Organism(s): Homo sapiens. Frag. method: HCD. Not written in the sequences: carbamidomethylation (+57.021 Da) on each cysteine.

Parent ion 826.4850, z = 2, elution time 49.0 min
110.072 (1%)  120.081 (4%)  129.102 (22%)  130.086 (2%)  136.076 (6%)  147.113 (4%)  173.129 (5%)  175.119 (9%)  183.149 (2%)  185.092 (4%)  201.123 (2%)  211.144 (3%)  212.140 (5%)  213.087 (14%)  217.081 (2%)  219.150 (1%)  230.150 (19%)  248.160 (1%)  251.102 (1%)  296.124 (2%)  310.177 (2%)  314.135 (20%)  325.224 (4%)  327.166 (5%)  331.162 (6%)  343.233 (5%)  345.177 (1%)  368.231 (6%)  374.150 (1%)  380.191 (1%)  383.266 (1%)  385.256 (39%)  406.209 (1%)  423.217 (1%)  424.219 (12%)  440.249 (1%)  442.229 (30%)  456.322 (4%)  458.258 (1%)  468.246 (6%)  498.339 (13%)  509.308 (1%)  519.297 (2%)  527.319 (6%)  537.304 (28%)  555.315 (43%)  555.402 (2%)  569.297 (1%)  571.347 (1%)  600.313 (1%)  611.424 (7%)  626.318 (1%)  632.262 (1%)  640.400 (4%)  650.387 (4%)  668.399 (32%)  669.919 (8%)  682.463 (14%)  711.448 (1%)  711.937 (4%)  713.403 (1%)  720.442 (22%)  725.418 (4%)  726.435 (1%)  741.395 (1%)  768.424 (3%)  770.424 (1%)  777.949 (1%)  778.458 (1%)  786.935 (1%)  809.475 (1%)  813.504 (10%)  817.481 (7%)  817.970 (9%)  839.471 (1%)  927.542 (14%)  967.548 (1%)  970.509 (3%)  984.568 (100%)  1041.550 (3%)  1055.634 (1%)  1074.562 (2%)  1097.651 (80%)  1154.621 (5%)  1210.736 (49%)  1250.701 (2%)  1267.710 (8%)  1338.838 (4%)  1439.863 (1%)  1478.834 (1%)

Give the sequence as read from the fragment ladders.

Neutral mass 1650.955 Da (precursor m/z 826.4850, 2+).

y ladder from the C-terminus, baseline water + proton = 19.018:
y1 175.119: +156.101 = R
y3 385.256: +210.137 = maybe L/I + P; order not shown
y4 498.339: +113.083 = L/I
y5 611.424: +113.085 = L/I
y6 682.463: +71.039 = A
y7 813.504: +131.041 = M
y8 927.542: +114.038 = N
y9 984.568: +57.026 = G
y10 1097.651: +113.083 = L/I
y11 1210.736: +113.085 = L/I
y12 1338.838: +128.102 = K
Last y ion to whole peptide (MH+): 313.12 = an unresolved gap

b ions read from the N-terminal end; the starting point is a proton (1.007):
b2 213.087: +212.080 = maybe D + P; order not shown
b3 314.135: +101.048 = T
b4 442.229: +128.094 = K
b5 555.315: +113.086 = L/I
b6 668.399: +113.084 = L/I
b7 725.418: +57.019 = G
b8 839.471: +114.053 = N
b9 970.509: +131.038 = M
b10 1041.550: +71.041 = A
b11 1154.621: +113.071 = L/I
b12 1267.710: +113.089 = L/I
Last b ion to whole peptide (MH+, less water): 366.24 = an unresolved gap

These steps get as far as (212.080 Da)TKLLGNMALL(210.137 Da)R, leaving the gaps open. Read L as L or I.

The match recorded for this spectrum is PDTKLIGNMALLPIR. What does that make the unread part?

- PD: calculated 212.080, observed 212.080
- PI: calculated 210.137, observed 210.137
Total: 1650.949 Da calculated, 1650.955 Da from the precursor.

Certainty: 0.99
Assigned peaks: y1 (175.119); int LP-CO (183.149); a2 (185.092); int LP (211.144); int TK-H2O (212.140); b2 (213.087); int DT (217.081); int TK (230.150); b3-H2O (296.124); b3 (314.135); int TKL-H2O (325.224); int DTK-H2O (327.166); int TKL (343.233); int DTK (345.177); y3-NH3 (368.231); int GNMA (374.150); y3 (385.256); b4-H2O (424.219); b4 (442.229); int TKLI (456.322); int DTKL (458.258); y4 (498.339); a5 (527.319); b5-H2O (537.304); b5 (555.315); b11-NH3^2+ (569.297); y5 (611.424); a6 (640.400); b6-H2O (650.387); b6 (668.399); y12^2+ (669.919); y6 (682.463); y13-NH3^2+ (711.937); y13^2+ (720.442); b7 (725.418); y14^2+ (777.949); y7 (813.504); prec-H2O^2+ (817.481); prec-NH3^2+ (817.970); b8 (839.471); y8 (927.542); y9-NH3 (967.548); b9 (970.509); y9 (984.568); b10 (1041.550); y10 (1097.651); b11 (1154.621); y11 (1210.736); b12 (1267.710); y12 (1338.838)